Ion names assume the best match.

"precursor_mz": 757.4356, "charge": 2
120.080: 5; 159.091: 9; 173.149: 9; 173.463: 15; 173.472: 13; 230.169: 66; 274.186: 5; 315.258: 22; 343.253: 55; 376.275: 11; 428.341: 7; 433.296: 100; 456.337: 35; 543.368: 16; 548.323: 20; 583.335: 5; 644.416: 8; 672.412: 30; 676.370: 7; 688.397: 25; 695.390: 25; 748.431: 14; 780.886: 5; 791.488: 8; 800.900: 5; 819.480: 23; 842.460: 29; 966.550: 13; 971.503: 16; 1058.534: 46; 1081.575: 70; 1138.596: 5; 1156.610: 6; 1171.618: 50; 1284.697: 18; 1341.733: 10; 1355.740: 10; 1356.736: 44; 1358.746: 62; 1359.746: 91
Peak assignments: 376.275 y1+ +K(tmt), 433.296 y2+ +G, 548.323 y3+ +D, 695.390 y4+ +F, 842.460 y5+ +F, 971.503 y6+ +E, 1058.534 y7+ +S, 1171.618 y8+ +L, 343.253 b1+ +(tmt)-L, 456.337 b2+ +L, 543.368 b3+ +S, 672.412 b4+ +E, 819.480 b5+ +F, 966.550 b6+ +F, 1081.575 b7+ +D, 1138.596 b8+ +G, 315.258 a1+, 428.341 a2+, 644.416 a4+, 791.488 a5+, 748.431 p-H2O++, 120.080 imm. F, 230.169 tag ion
Candidate sequences: {"(tmt)-LLSEFFDGK(tmt)": "99%"}
Elemental formula: C66[13C]8H114N12[15N]2O19 | Calculated monoisotopic mass: 1512.8594 Da | Matched intensity: 67% | Bonds covered: 8 of 8 | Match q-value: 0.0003 | Source protein: Ribosome-associated molecular chaperone SSB1 (SSB1, G0SCU5) | Species: Chaetomium thermophilum

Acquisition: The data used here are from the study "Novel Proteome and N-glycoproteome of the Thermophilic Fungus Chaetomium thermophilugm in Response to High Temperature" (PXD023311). Sample: Thermochaetoides thermophila. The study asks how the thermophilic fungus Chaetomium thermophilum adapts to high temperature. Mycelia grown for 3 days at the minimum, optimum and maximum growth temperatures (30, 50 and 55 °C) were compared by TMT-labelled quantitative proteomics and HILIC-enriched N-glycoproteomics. For digestion, trypsin was used. Acquisition details: instrument Q Exactive Plus, fragmentation HCD.